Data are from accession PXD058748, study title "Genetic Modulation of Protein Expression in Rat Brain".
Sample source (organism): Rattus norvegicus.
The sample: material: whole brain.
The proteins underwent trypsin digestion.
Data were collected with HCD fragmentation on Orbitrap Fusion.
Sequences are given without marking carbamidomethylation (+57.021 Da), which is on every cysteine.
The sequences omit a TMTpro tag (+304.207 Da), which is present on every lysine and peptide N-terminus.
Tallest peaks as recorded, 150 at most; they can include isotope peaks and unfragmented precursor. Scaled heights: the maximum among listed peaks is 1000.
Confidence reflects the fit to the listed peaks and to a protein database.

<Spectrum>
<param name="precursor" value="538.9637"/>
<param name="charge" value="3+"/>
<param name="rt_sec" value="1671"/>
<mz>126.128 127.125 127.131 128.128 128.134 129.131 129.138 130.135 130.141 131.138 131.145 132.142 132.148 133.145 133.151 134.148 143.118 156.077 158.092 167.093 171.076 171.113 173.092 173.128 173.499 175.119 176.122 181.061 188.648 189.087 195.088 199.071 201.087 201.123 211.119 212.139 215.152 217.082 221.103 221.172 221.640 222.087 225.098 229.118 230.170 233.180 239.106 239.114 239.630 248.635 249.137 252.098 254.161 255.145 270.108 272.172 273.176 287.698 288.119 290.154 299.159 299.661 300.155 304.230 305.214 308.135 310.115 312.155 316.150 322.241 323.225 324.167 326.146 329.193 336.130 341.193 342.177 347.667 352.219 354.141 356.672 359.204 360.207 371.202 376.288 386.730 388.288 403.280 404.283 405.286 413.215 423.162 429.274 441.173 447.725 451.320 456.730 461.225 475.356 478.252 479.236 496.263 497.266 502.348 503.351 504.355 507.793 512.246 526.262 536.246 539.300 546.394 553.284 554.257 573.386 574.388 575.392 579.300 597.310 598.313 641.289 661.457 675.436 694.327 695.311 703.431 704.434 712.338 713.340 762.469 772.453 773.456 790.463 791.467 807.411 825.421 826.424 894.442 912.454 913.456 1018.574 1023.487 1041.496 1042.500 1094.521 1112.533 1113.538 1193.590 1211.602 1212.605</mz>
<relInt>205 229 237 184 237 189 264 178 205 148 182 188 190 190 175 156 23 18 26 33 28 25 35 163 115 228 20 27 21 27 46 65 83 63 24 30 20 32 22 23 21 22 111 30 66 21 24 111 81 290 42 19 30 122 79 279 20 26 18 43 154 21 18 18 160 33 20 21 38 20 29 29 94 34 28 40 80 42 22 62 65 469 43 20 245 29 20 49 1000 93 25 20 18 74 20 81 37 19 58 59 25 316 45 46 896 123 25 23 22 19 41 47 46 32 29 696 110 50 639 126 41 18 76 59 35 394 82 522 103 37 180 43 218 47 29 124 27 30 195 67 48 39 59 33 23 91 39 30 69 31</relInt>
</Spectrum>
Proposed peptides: {"VVAESLDTHSPR": "99%"}
Modifications: only the fixed ones
Chemical formula: C63[13C]7H116N18[15N]2O23
Calculated mass: 1613.8698 Da
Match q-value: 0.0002
Peak assignments:
126.128 tag reporter
127.125 tag reporter
127.131 tag reporter
128.128 tag reporter
128.134 tag reporter
129.131 tag reporter
129.138 tag reporter
130.135 tag reporter
130.141 tag reporter
131.138 tag reporter
131.145 tag reporter
132.142 tag reporter
132.148 tag reporter
133.145 tag reporter
133.151 tag reporter
134.148 tag reporter
143.118 int. VA-CO
158.092 y1-NH3
171.113 int. VA
173.092 int. AE-CO
173.128 int. SL-CO
175.119 y1
176.122 y1 13C
189.087 int. ES-CO
199.071 int. ES-H2O
201.087 int. AE
201.123 int. SL
211.119 int. TH-CO
217.082 int. ES
221.103 int. TH-H2O
225.098 int. HS
229.118 int. LD
239.114 int. TH
239.630 y4-H2O(2+)
248.635 y4(2+)
249.137 y4(2+) 13C
254.161 y2-H2O
255.145 y2-NH3
270.108 int. AES-H2O
272.172 y2
273.176 y2 13C
288.119 int. AES
290.154 y5-H2O(2+)
299.159 y5(2+)
299.661 y5(2+) 13C
300.155 int. VAE
305.214 whole tag
308.135 int. THS-H2O
316.150 int. SLD
326.146 int. THS
336.130 int. DTH-H2O
341.193 y3-H2O
342.177 y3-NH3
347.667 y6-H2O(2+)
354.141 int. DTH
356.672 y6(2+)
359.204 y3
360.207 y3 13C
376.288 a1
404.283 b1
405.286 b1 13C
413.215 y7(2+)
441.173 int. DTHS
447.725 y8-H2O(2+)
456.730 y8(2+)
475.356 a2
478.252 y4-H2O
479.236 y4-NH3
496.263 y4
497.266 y4 13C
503.351 b2
504.355 b2 13C
512.246 y9-H2O(2+)
546.394 a3
574.388 b3
575.392 b3 13C
579.300 y5-H2O
597.310 y5
598.313 y5 13C
675.436 a4
694.327 y6-H2O
695.311 y6-NH3
703.431 b4
704.434 b4 13C
712.338 y6
713.340 y6 13C
762.469 a5
772.453 b5-H2O
773.456 b5-H2O 13C
790.463 b5
791.467 b5 13C
807.411 y7-H2O
825.421 y7
826.424 y7 13C
894.442 y8-H2O
912.454 y8
913.456 y8 13C
1018.574 b7
1023.487 y9-H2O
1041.496 y9
1042.500 y9 13C
1094.521 y10-H2O
1112.533 y10
1113.538 y10 13C
1193.590 y11-H2O
1211.602 y11
1212.605 y11 13C